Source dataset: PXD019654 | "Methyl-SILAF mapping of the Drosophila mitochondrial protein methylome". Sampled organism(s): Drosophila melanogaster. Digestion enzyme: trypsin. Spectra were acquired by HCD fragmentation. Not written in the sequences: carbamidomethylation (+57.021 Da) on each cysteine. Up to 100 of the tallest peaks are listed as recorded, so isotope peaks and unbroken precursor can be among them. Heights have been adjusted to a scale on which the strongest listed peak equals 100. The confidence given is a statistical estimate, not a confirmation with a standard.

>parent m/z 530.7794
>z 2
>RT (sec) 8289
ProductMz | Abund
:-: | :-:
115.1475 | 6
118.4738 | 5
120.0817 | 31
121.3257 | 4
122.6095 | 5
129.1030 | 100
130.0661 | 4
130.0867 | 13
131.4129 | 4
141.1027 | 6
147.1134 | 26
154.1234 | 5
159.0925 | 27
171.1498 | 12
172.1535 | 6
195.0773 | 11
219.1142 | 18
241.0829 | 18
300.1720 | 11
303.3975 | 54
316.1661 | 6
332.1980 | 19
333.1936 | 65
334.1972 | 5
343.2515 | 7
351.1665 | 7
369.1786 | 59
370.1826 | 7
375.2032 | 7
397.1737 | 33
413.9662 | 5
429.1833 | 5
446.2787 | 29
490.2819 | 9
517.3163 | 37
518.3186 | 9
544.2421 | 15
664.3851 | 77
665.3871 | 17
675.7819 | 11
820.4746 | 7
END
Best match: (pyro)-QEGVFALWK - almost certain, 99%
Modifications: cyclisation to pyroglutamate on the N-terminus
Explained intensity: 79%
Bonds covered: 6 of 8
Source protein: Mitochondrial 2-oxoglutarate/malate carrier protein (Dmel\CG1907, Q9VAJ9)
Neutral mass: 1059.544 Da
Order not shown by the fragments: Q1-E2, G3-V4
Explained peaks:
y1 147.1134
y2 333.1936
y3 446.2787
y4 517.3163
y5 664.3851
y7 820.4746
b2 241.0829
b4 397.1737
b5 544.2421
y1-H2O 129.1030
y1-NH3 130.0867
y2-NH3 316.1661
a4 369.1786
internal-FA 219.1142
internal-LW 300.1720
internal-FAL 332.1980
internal-GVFA 375.2032
immonium F 120.0817
immonium W 159.0925
y2+i 334.1972
a4+i 370.1826
y4+i 518.3186
y5+i 665.3871